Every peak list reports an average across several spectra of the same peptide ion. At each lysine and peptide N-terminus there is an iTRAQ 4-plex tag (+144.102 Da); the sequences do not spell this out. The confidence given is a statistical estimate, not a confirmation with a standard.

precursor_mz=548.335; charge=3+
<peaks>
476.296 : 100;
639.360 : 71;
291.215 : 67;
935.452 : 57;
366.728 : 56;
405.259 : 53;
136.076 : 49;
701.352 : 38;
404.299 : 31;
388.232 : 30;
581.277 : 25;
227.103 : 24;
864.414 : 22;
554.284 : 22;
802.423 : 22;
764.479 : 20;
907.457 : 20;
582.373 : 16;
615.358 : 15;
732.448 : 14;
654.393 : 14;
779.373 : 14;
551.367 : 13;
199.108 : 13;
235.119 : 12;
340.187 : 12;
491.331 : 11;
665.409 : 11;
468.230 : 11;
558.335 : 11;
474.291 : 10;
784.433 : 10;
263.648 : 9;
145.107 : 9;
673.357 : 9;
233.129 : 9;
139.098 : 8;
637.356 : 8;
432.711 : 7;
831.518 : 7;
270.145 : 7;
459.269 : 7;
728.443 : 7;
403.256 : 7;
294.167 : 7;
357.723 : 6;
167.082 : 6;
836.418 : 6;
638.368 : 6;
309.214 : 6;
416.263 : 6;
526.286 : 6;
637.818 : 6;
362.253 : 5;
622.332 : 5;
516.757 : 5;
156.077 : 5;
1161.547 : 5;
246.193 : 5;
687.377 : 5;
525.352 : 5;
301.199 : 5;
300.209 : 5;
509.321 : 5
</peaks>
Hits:
* KLSDVFNFIK	firm, 99%
Elemental formula: C70[13C]9H127N16[15N]3O18
Share of listed intensity explained: 21%
Order not shown by the fragments: K1-S3
Peaks accounted for: y1 (291.22), y2 (404.30), y3 (551.37), y4 (665.41), b3^2 (309.21), b4 (732.45), b4^2 (366.73), b5 (831.52), b5^2 (416.26), b3-H2O^2 (300.21), b4-H2O^2 (357.72), intact tag (145.11)

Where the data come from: The sample derives from Plasmodium falciparum. The data were collected using HCD fragmentation.